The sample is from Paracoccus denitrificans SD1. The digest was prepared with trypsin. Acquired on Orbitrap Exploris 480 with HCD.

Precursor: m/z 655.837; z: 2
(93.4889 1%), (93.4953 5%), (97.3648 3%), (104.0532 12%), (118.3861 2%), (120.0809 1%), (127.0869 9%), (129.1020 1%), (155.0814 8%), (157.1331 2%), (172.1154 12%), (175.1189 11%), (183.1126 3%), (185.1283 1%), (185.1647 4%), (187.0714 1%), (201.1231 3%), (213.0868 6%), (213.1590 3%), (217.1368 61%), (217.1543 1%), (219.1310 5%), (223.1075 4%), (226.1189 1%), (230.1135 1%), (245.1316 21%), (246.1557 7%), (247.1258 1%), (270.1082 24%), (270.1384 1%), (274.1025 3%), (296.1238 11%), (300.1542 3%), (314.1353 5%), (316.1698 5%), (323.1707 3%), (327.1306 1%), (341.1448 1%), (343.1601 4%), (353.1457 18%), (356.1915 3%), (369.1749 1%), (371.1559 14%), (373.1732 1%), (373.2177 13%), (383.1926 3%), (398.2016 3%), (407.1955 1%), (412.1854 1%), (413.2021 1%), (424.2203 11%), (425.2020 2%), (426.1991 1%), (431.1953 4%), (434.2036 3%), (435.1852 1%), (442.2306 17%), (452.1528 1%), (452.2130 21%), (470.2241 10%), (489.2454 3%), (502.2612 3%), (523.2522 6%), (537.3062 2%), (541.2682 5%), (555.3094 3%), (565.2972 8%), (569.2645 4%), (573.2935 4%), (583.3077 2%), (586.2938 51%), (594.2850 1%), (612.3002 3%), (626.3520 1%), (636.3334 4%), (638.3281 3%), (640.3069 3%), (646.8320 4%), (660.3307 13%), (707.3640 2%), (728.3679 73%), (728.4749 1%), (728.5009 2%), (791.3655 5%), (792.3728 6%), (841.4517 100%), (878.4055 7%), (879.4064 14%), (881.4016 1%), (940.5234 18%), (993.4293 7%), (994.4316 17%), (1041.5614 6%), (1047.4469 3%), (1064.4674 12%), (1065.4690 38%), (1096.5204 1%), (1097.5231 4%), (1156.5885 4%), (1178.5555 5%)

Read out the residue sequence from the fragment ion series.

From precursor m/z 655.837 and charge 2+, the neutral mass comes to 1309.659 Da.

Starting from water plus a proton (19.018), the y series reads from the C-terminus:
y1 175.1189: +156.1011 = R
y2 246.1557: +71.0368 = A
y? 489.2454: +243.0897 = tentatively D + Q, or E + N, or G + W, order unknown
y? 586.2938: +97.0484 = P
y? 728.3679: +142.0741 = possibly A + A
y? 841.4517: +113.0838 = L/I
y? 940.5234: +99.0717 = V
y? 1041.5614: +101.0380 = T
y? 1156.5885: +115.0271 = D
Remaining mass between the last y ion and MH+: 154.08 = tentatively G + P, order unknown

From a start of one proton (1.007), the b ions read from the N-terminal end:
b2 155.0814: +154.0741 = tentatively G + P, order unknown
b3 270.1082: +115.0268 = D
b4 371.1559: +101.0477 = T
b5 470.2241: +99.0682 = V
b6 583.3077: +113.0836 = L/I

So far the sequence reads [154.0741 Da]DTVL[142.0741 Da]P[243.0897 Da]AR, with masses in place of the unread parts. L is written for L/I.

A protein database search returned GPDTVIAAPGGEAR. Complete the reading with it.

Gap 154.0741 -> GP (154.074)
Gap 142.0741 -> AA (142.074)
Gap 243.0897 -> GGE (243.086)
Its calculated mass is 1309.663 Da, and the precursor gives 1309.659.

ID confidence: 99%
Fragment annotation: 841.45 = y9 | 728.37 = y8 | 586.29 = y6 | 270.11 = b3 | 452.21 = b5-H2O | 940.52 = y10 | 353.15 = b4-H2O | 442.23 = a5 | 371.16 = b4 | 296.12 = internal PDT-H2O | 175.12 = y1 | 470.22 = b5 | 127.09 = a2 | 155.08 = b2 | 565.30 = b6-H2O | 246.16 = y2 | 213.09 = internal PD | 1041.56 = y11 | 314.14 = internal PDT | 185.16 = internal VI-CO | 343.16 = a4 | 1156.59 = y12 | 569.26 = y6-NH3 | 646.83 = p-H2O^2+ | 636.33 = b7-H2O | 555.31 = a6 | 183.11 = internal TV-H2O | 201.12 = internal TV | 213.16 = internal VI | 489.25 = y5 | 640.31 = y7-NH3 | 583.31 = b6 | 157.13 = internal IA-CO | 341.14 = internal PGGE | 413.20 = internal PDTV | 412.19 = internal PGGEA | 226.12 = internal APG | 185.13 = internal IA | 187.07 = internal GE
Further peaks fit a co-eluting peptide: MLADSMSAEPTR [z=2] - 245.13 = b2 | 316.17 = b3 | 373.22 = y3 | 431.20 = b4 | 502.26 = y4 | 660.33 = y6 | 791.37 = y7 | 878.41 = y8 | 993.43 = y9 | 1064.47 = y10